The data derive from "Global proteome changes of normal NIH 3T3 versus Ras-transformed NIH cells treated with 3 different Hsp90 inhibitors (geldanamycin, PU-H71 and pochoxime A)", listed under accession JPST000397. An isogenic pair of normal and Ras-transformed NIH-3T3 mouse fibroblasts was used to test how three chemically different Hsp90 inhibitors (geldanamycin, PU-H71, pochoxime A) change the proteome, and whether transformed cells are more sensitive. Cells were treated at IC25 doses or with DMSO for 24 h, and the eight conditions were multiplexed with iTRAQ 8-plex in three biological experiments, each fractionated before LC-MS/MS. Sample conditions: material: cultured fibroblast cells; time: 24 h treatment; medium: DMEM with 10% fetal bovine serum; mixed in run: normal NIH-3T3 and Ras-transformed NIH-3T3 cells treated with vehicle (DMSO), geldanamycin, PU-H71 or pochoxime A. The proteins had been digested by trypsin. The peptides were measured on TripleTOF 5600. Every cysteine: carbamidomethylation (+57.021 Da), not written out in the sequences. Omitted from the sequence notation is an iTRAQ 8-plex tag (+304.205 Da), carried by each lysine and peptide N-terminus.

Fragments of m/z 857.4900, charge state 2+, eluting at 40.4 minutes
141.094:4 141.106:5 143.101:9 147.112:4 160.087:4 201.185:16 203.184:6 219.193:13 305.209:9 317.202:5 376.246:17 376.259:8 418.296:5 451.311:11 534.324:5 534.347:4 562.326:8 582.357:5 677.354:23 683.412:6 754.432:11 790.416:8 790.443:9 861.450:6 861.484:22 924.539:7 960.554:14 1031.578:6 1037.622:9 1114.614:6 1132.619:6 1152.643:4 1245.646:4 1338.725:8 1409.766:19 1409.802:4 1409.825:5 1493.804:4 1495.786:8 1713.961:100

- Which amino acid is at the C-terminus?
  It is lysine (K).

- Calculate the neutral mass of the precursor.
  Neutral mass = 2 × (m/z − 1.00728) = 1712.965 Da.

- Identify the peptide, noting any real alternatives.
  AWDIAVATMK
Probability: 99%

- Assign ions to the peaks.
  305.209 = cleaved tag, 376.246 = b1, 451.311 = y1, 534.324 = a2, 562.326 = b2, 582.357 = y2, 677.354 = b3, 683.412 = y3, 754.432 = y4, 790.443 = b4, 861.484 = b5, 924.539 = y6, 960.554 = b6, 1031.578 = b7, 1037.622 = y7, 1114.614 = b8-H2O, 1132.619 = b8, 1152.643 = y8, 1245.646 = b9-H2O, 1338.725 = y9, 1713.961 = precursor

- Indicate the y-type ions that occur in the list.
  y1, y2, y3, y4, y6, y7, y8 and y9.